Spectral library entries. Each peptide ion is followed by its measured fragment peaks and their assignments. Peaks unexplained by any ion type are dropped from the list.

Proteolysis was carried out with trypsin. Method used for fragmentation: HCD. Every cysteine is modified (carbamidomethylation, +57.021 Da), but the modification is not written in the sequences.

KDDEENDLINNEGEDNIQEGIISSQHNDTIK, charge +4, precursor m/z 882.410
244.093 162 int. EN
358.138 111 int. NNE
361.245 163 y3
423.662 108 b7^2
481.244 154 y13^3
590.319 113 y5
617.247 116 b5
656.853 108 y12^2
715.305 133 b12^2
727.362 150 y6
731.286 111 b6
776.877 171 y14-17^2
785.398 163 y14^2
846.313 857 b7
956.466 305 y17^2
959.399 999 b8
1029.510 674 y9
1040.499 116 y19-18^2
1041.000 188 y19-17^2
1049.514 444 y19^2
1072.471 424 b9
1105.529 163 y20-17^2
1114.026 108 y20^2
1142.589 430 y10
1228.078 119 y22^2
1312.684 326 y12
1441.731 214 y13
1552.769 126 y14-17
1569.789 277 y14
Certainty: near certain

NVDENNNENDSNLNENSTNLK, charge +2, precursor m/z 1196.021
186.124 805 a2
214.119 790 b2
245.079 265 int. DE
260.198 411 y2
329.148 332 b3
374.240 479 y3
473.167 178 int. DENN
475.289 442 y4
562.323 558 y5
572.233 195 b5
669.243 248 b6-17
676.368 667 y6
805.408 671 y7
919.459 999 y8
1032.530 508 y9
1146.588 562 y10
1233.607 418 y11
1348.619 335 y12
1445.669 232 y13-17
1462.677 746 y13
1591.724 422 y14
1705.774 423 y15
1916.800 227 y17-17
Certainty: near certain